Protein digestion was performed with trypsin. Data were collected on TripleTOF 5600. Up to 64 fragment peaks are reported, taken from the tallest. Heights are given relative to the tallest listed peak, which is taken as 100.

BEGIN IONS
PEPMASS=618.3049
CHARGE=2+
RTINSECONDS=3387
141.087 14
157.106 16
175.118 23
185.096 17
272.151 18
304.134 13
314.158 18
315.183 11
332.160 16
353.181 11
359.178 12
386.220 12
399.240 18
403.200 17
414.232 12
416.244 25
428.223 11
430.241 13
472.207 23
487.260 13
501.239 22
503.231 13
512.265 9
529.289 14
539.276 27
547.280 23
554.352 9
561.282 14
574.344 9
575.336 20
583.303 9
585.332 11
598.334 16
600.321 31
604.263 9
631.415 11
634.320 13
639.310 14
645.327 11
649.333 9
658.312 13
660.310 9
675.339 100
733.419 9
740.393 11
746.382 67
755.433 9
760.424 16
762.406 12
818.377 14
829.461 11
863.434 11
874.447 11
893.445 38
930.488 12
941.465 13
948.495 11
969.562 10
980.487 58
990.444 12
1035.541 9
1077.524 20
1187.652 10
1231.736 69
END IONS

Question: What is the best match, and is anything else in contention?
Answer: SAPSFAGAETAAR [near certain, 99%]

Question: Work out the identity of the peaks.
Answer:
  675.339 y7
  746.382 y8
  980.487 y10
  893.445 y9
  600.321 y6-H2O
  539.276 y11++
  175.118 y1
  547.280 y5
  1077.524 y11
  332.160 int PSF
  818.377 b9
  658.312 y7-NH3
  990.444 b11

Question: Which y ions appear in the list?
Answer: y1, y5, y7, y8, y9, y10 and y11.